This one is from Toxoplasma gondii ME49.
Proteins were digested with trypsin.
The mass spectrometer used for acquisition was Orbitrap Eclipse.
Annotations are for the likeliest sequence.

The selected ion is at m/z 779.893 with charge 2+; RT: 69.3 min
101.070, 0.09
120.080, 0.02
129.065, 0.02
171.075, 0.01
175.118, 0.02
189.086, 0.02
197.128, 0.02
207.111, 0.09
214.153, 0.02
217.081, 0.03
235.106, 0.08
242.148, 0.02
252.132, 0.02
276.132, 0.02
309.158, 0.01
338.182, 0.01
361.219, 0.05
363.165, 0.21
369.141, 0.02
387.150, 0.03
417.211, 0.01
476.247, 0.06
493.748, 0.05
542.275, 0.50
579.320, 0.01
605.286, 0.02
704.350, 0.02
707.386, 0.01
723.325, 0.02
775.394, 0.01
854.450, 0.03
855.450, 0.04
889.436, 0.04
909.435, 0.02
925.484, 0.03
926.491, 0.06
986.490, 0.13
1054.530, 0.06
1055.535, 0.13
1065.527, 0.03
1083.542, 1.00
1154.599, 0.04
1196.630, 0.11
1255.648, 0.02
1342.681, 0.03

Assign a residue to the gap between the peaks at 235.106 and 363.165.
The two peaks differ by 128.059; this matches glutamine (Q), residue mass 128.059.

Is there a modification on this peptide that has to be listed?
None to report.

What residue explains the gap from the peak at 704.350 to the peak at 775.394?
The observed gap, 71.044, agrees with the residue mass of alanine (A), 71.037.

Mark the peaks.
1083.542 -> b10, 542.275 -> y10²⁺, 363.165 -> b3, 986.490 -> y9, 1196.630 -> y11, 101.070 -> immonium Q, 207.111 -> a2, 235.106 -> b2, 476.247 -> b4, 493.748 -> y9²⁺, 361.219 -> y3, 889.436 -> y8, 1065.527 -> b10-H2O, 605.286 -> y5, 276.132 -> int FQ, 175.118 -> y1, 704.350 -> y6, 242.148 -> int QL, 214.153 -> int QL-CO, 120.080 -> immonium F, 309.158 -> int PPN, 775.394 -> y7

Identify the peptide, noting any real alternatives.
SFQLPPNAVEDSVR
Posterior probability: 90%
Probably mixed in: SESTVEAFQQIYR, charge 2, m/z 779.38; its peaks: 217.081 -> b2, 338.182 -> y2, 579.320 -> y4, 707.386 -> y5, 854.450 -> y6, 925.484 -> y7, 1054.530 -> y8